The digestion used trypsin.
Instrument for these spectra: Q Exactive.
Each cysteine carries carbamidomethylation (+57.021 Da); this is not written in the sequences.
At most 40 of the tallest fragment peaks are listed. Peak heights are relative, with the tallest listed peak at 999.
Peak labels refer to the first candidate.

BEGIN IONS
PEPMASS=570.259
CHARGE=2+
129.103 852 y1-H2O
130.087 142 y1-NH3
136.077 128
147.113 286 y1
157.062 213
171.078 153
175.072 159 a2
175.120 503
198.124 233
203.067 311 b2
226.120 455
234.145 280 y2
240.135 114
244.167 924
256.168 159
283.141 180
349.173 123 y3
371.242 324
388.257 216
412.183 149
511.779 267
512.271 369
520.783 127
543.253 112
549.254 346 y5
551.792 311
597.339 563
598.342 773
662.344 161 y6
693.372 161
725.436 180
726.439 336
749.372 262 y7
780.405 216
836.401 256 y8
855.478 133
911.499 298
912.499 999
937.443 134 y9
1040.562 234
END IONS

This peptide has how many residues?
The peptide is 11 residues long.

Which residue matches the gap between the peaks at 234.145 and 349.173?
Observed 115.028, residue mass 115.027, matched to aspartate (D).

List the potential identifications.
#1 SDTSSIAEDSK: secure, 99%

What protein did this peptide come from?
DNA ligase 1 (LIG1, Q42572), residues 122 to 132 (not unique: other genes encoding it, 4).